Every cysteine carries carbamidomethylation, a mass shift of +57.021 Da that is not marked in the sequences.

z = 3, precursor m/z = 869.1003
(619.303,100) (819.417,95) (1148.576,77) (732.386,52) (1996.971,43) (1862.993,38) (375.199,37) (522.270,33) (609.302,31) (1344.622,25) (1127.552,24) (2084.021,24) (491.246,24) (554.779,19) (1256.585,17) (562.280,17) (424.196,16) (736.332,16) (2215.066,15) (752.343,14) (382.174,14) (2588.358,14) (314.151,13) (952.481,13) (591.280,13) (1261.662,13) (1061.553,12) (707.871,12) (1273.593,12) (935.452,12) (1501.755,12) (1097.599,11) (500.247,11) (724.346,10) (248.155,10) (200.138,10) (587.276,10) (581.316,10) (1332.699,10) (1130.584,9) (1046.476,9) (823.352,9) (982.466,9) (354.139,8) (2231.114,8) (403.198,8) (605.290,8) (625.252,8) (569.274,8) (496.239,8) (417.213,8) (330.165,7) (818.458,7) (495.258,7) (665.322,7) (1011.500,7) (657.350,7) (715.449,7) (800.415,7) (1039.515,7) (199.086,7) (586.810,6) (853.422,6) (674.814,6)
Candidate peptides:
* NIFFSPFSVSM(+15.99)ALSELSLGAGGETK (0.99)
Modified residues: oxidation on M11
Molecular formula: C117H181N27O38S
Calculated monoisotopic mass: 2604.2782 Da
Error: +0.4 ppm
Precursor neutral mass: 2604.279 Da
What each peak is: {"y_7": 619.303, "y_9": 819.417, "y_12": 1148.576, "y_8": 732.386, "y_20": 1996.971, "b_3": 375.199, "b_4": 522.270, "b_5": 609.302, "b_12": 1344.622, "y_21": 2084.021, "y_5": 491.246, "y_6": 562.280, "int. FFS": 382.174, "y_13": 1261.662, "y_11": 1061.553, "b_11": 1273.593, "a_2": 200.138, "y_14": 1332.699, "y_22": 2231.114, "int. LSE": 330.165, "int. IFFS": 495.258, "b_9": 1039.515, "b_7": 853.422}

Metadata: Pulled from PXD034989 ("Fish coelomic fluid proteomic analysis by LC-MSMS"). The peptides come from proteins digested with trypsin. The data come from timsTOF Pro.